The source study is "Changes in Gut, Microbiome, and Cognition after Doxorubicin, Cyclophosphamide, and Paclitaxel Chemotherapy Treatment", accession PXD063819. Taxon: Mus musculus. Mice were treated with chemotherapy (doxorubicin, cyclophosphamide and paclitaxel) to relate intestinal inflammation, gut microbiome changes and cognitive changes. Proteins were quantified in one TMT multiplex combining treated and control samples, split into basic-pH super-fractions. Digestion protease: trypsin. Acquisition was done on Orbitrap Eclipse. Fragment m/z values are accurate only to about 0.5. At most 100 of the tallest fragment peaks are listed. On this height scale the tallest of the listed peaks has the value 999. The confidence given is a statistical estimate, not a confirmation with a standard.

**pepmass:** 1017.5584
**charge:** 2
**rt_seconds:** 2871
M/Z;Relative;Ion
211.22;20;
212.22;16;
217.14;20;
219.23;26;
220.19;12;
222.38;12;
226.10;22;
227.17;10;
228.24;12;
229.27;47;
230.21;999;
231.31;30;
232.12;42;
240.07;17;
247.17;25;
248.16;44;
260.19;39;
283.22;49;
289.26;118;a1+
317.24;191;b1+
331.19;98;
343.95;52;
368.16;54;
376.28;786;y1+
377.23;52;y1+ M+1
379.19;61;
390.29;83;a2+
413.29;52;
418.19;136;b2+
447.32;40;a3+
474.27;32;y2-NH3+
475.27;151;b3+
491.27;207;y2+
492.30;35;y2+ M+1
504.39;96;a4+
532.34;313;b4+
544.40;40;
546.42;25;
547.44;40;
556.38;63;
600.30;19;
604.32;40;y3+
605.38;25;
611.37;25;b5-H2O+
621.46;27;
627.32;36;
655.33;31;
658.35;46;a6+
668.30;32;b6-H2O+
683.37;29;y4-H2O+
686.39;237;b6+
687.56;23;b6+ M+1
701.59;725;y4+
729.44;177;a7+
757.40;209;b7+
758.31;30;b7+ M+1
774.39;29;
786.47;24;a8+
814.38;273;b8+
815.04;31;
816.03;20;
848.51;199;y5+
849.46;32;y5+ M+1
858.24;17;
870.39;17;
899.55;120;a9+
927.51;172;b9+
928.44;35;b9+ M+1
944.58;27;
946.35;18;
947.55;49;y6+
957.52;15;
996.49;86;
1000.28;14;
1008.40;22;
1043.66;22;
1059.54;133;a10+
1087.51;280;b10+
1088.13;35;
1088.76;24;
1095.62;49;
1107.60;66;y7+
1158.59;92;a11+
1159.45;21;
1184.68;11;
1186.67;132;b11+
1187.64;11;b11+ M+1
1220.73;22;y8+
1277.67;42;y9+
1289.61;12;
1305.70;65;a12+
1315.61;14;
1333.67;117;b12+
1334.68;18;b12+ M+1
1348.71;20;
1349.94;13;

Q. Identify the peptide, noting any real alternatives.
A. (+229.16)-STGGPGAGLC(+57.02)VFPLDK(+229.16)
Assignment confidence: 0.99

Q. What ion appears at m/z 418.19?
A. For m/z 418.19, the assignment is b2+: the first 2 residues (ST), charge 1+.